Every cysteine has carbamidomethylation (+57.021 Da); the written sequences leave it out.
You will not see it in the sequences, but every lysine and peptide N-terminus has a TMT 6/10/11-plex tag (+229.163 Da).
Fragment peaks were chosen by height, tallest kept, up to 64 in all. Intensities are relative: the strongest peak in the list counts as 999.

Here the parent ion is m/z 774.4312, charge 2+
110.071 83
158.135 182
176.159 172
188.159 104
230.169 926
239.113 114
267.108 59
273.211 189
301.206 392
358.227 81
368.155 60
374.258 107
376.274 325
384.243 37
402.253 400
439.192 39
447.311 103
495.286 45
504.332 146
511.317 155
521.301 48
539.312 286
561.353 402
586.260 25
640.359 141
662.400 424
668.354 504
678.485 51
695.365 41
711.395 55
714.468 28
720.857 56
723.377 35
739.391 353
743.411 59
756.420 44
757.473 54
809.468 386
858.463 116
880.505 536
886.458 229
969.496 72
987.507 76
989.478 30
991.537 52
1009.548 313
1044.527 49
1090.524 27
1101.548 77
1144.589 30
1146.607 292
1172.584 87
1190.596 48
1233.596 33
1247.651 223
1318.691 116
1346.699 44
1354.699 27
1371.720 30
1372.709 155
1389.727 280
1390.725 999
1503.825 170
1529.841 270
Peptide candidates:
* ATHEAFTGGAK	99%
Chemical formula: C63[13C]8H112N16[15N]2O20; Calculated monoisotopic mass: 1546.8509 Da; Precursor error: -2.0 ppm; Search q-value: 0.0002; Protein: Protein disulfide-isomerase (NEMVEDRAFT_v1g118540, A7SHH5); Protein's organism: Nematostella vectensis; Neutral mass: 1546.848 Da; Stretches of unproven order: none
Fragment annotation: intact tag 230.169 | y7 880.505 | b4 668.354 | y5 662.400 | y4 561.353 | b2 402.253 | b1 301.206 | y6 809.468 | b5 739.391 | y1 376.274 | y8 1009.548 | y9 1146.607 | b3 539.312 | b6 886.458 | y10 1247.651 | a1 273.211 | a3 511.317 | y3 504.332 | a4 640.359 | a6 858.463 | internal-TH 239.113 | a2 374.258 | y2 447.311 | b10 1172.584 | Imm-H 110.071 | b9 1101.548 | b7 987.507 | b7-H2O 969.496 | internal-THE 368.155 | internal-HE 267.108 | a5 711.395 | y8-H2O 991.537 | b8 1044.527 | b3-H2O 521.301 | internal-THEA 439.192 | b2-H2O 384.243 | a10 1144.589

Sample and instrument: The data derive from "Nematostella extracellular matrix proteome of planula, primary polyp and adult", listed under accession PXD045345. The sample was obtained from Nematostella vectensis. Experimental condition: material: decellularized mesoglea (extracellular matrix). Enzymatic digestion was performed using trypsin. Mass spectrometer: Q Exactive.